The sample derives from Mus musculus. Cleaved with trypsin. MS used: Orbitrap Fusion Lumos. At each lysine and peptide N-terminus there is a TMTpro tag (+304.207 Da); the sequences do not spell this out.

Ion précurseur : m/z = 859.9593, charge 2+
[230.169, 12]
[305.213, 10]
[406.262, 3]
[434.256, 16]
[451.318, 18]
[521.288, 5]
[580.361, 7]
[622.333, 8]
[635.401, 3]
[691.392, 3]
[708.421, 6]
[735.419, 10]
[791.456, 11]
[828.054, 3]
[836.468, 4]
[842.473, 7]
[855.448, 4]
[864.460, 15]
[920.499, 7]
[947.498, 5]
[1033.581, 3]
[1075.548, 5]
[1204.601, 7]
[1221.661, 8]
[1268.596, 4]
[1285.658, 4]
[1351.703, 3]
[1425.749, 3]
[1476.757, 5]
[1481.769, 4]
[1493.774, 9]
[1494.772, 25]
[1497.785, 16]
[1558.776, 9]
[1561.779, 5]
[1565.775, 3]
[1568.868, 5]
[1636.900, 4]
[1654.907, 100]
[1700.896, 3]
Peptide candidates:
1. ESTLEM[+15.9949]QEK | 0.99
Modified residues: oxidation on M6; Calculated monoisotopic mass: 1717.9053 Da; Precursor mass error: -0.8 ppm; Intensity explained: 43%; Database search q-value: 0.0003; From protein: Coiled-coil domain-containing protein 141 (Ccdc141, E9Q8Q6); Position in protein: 1341-1349; Residues whose order the peaks leave open: none
Peaks accounted for: 451.318 y1; 580.361 y2; 708.421 y3; 855.448 y4; 1285.658 y8; 434.256 b1; 521.288 b2; 622.333 b3; 735.419 b4; 864.460 b5; 1268.596 b8; 691.392 y3-17; 791.456 y4-64; 920.499 y5-64; 1033.581 y6-64; 1221.661 y8-64; 947.498 b6-64; 1075.548 b7-64; 1204.601 b8-64; 406.262 a1; 836.468 a5; 305.213 intact tag